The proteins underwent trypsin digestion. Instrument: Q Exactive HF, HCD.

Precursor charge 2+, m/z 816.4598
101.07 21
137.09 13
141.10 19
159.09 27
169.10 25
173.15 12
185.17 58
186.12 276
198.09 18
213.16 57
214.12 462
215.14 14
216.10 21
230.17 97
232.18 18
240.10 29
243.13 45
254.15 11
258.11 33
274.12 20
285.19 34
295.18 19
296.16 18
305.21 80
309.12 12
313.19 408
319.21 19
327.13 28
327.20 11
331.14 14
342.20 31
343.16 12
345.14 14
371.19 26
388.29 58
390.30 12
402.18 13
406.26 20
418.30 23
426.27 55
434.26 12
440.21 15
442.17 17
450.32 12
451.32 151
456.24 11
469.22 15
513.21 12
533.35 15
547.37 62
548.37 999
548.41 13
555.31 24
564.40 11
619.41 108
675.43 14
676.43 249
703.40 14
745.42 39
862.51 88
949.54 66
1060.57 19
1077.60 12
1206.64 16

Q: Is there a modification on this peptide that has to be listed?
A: Yes, the peptide bears a TMTpro tag on K12.

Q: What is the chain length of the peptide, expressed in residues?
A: 12 residues long.

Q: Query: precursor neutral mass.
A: The neutral mass is 1630.905 Da, from (m/z − 1.00728) × 2.

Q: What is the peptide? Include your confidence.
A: NVVIEQSWGAPK(tmtpro)
How sure: confident

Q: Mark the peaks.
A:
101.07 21 immonium Q
137.09 13 ?
141.10 19 int. AP-CO
159.09 27 immonium W
169.10 25 int. AP
173.15 12 ?
185.17 58 int. VI-CO
186.12 276 a2
198.09 18 int. QS-H2O
213.16 57 int. VI
214.12 462 b2
215.14 14 int. IE-CO
216.10 21 int. QS
230.17 97 ?
232.18 18 ?
240.10 29 int. EQ-H2O
243.13 45 int. IE
254.15 11 ?
258.11 33 int. EQ
274.12 20 int. SW
285.19 34 a3
295.18 19 b3-H2O
296.16 18 b3-NH3
305.21 80 tag ion
309.12 12 ?
313.19 408 b3
319.21 19 ?
327.13 28 int. EQS-H2O
327.20 11 ?
331.14 14 int. SWG
342.20 31 int. VIE
343.16 12 ?
345.14 14 int. EQS
371.19 26 int. IEQ
388.29 58 ?
390.30 12 ?
402.18 13 int. QSW
406.26 20 ?
418.30 23 ?
426.27 55 b4
434.26 12 ?
440.21 15 ?
442.17 17 ?
450.32 12 ?
451.32 151 y1
456.24 11 ?
469.22 15 ?
513.21 12 ?
533.35 15 ?
547.37 62 ?
548.37 999 y2
548.41 13 ?
555.31 24 b5
564.40 11 ?
619.41 108 y3
675.43 14 ?
676.43 249 y4
703.40 14 ?
745.42 39 ?
862.51 88 y5
949.54 66 y6
1060.57 19 y7-NH3
1077.60 12 y7
1206.64 16 y8

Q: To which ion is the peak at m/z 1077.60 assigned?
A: The annotation at m/z 1077.60 is y7, which stands for the last 7 residues (QSWGAPK), charge 1+.

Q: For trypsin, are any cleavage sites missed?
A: No site was missed.

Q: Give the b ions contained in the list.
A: b2, b3, b4 and b5.

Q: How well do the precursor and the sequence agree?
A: Calculation gives m/z 816.4574, hence an error of +2.9 ppm.